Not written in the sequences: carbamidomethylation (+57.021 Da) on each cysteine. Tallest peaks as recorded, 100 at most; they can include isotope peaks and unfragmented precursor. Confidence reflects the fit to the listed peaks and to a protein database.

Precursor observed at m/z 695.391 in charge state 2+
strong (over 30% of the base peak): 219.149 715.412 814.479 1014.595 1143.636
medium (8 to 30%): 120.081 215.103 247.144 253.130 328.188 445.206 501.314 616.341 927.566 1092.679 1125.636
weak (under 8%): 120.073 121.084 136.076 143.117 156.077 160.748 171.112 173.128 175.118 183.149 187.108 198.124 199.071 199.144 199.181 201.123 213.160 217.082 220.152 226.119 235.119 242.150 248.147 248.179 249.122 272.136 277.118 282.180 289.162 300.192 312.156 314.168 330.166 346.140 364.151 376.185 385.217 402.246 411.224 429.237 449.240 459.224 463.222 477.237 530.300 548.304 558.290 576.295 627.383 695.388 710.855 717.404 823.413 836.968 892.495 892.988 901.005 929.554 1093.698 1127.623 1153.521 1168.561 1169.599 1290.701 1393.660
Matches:
1. VFESIVVDVLNR - 99%
Mods: none; Elemental formula: C63H104N16O19; Backbone bonds with an ion: 11 of 11; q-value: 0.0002; Measured neutral mass: 1388.767 Da
Matched peaks:
120.081: immonium F
121.084: immonium F isotope
173.128: internal-SI-CO
175.118: y1
187.108: internal-VD-CO
199.071: internal-ES-H2O
199.144: internal-VV
201.123: internal-SI
213.160: internal-IV
215.103: internal-VD
217.082: internal-ES
219.149: a2
220.152: a2 isotope
247.144: b2
248.147: b2 isotope
249.122: internal-FE-CO
272.136: y2-NH3
277.118: internal-FE
282.180: internal-SIV-H2O
289.162: y2
300.192: internal-SIV
312.156: internal-ESI-H2O
328.188: internal-DVL
330.166: internal-ESI
346.140: internal-FES-H2O
364.151: internal-FES
376.185: b3
385.217: y3-NH3
402.246: y3
429.237: internal-ESIV
445.206: b4-H2O
463.222: b4
477.237: internal-FESI
501.314: y4
558.290: b5-H2O
616.341: y5
695.388: parent++
715.412: y6
814.479: y7
927.566: y8
1014.595: y9
1125.636: y10-H2O
1143.636: y10
1290.701: y11

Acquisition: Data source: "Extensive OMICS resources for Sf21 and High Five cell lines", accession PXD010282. The study covers Spodoptera frugiperda and Trichoplusia ni. Sample conditions: strain: High Five; material: cells; extract: tryptic peptides, high pH reversed-phase prefractionated; method: MaxQuant Andromeda peak list, HCD FTMS. The proteins had been digested by trypsin. Fragments with a clear isotope pattern were recalculated as singly charged ions.